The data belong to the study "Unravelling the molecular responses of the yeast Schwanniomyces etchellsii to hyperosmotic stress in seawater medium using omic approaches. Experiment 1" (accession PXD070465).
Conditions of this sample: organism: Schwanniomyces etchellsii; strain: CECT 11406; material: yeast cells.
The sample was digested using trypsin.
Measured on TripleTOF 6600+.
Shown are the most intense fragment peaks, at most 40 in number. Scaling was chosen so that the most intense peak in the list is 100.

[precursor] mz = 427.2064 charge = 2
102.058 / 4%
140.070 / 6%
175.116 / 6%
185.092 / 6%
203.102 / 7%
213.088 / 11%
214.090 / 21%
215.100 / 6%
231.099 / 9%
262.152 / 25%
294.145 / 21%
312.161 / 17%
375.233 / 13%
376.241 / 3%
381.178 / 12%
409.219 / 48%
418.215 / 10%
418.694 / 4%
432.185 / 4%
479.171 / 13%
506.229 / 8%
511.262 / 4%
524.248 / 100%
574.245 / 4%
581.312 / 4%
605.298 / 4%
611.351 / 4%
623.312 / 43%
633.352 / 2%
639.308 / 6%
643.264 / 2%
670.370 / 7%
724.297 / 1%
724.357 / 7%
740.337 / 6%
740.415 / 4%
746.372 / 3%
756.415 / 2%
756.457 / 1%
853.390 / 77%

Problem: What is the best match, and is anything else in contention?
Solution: ETVDFSR
Probability correct: 99%

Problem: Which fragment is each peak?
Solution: 524.25 y4, 409.22 y3, 623.31 y5, 262.15 y2, 312.16 y5²⁺, 213.09 b2-H2O, 231.10 b2, 506.23 y4-H2O, 724.36 y6, 203.10 a2, 175.12 y1, 215.10 int(VD), 574.25 b5-H2O, 418.69 precursor-NH3²⁺, 605.30 y5-H2O

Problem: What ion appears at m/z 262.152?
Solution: m/z 262.152 is assigned as y2, that is, the last 2 residues (SR), charge 1+.

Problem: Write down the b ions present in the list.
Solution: b2.